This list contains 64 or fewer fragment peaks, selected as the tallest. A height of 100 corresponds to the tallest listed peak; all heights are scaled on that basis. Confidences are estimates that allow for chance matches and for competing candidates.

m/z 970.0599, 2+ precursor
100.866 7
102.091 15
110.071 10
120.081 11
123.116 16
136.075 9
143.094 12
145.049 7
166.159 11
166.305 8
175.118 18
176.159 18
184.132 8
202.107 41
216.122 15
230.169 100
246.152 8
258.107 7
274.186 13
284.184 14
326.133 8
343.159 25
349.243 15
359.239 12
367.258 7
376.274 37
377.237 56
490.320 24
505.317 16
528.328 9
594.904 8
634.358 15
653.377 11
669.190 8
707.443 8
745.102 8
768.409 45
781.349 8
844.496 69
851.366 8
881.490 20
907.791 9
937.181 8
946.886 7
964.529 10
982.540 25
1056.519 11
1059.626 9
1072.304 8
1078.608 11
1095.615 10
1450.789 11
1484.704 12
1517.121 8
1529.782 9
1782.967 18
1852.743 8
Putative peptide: (+229.16)-FLYDLTLPIEEK(+229.16) (0.99)
Mods: a TMT 6/10/11-plex tag on the N-terminus and a TMT 6/10/11-plex tag on K12 | Formula: C87[13C]8H149N15[15N]2O25 | Error: -3.5 ppm | Share of listed intensity explained: 50% | Bonds covered: 10 of 11 | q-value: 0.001 | Residues whose order the peaks leave open: P8-I9
What each peak is:
100.866 7 ?
102.091 15 ?
110.071 10 ?
120.081 11 imm(F)
123.116 16 ?
136.075 9 imm(Y)
143.094 12 ?
145.049 7 ?
166.159 11 ?
166.305 8 ?
175.118 18 ?
176.159 18 ?
184.132 8 ?
202.107 41 ?
216.122 15 ?
230.169 100 cleaved tag
246.152 8 ?
258.107 7 ?
274.186 13 ?
284.184 14 ?
326.133 8 ?
343.159 25 ?
349.243 15 a_1
359.239 12 ?
367.258 7 ?
376.274 37 y_1
377.237 56 b_1
490.320 24 b_2
505.317 16 y_2
528.328 9 ?
594.904 8 ?
634.358 15 y_3
653.377 11 b_3
669.190 8 ?
707.443 8 ?
745.102 8 ?
768.409 45 b_4
781.349 8 ?
844.496 69 y_5
851.366 8 ?
881.490 20 b_5
907.791 9 ?
937.181 8 ?
946.886 7 ?
964.529 10 b_6-H2O
982.540 25 b_6
1056.519 11 ?
1059.626 9 ?
1072.304 8 ?
1078.608 11 ?
1095.615 10 b_7
1450.789 11 ?
1484.704 12 ?
1517.121 8 ?
1529.782 9 ?
1782.967 18 ?
1852.743 8 ?

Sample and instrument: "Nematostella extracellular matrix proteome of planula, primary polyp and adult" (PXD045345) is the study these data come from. The sample was taken from Nematostella vectensis. The sample: material: decellularized mesoglea (extracellular matrix). Peptides were generated by digestion with trypsin. Measurements were performed with Q Exactive as the instrument.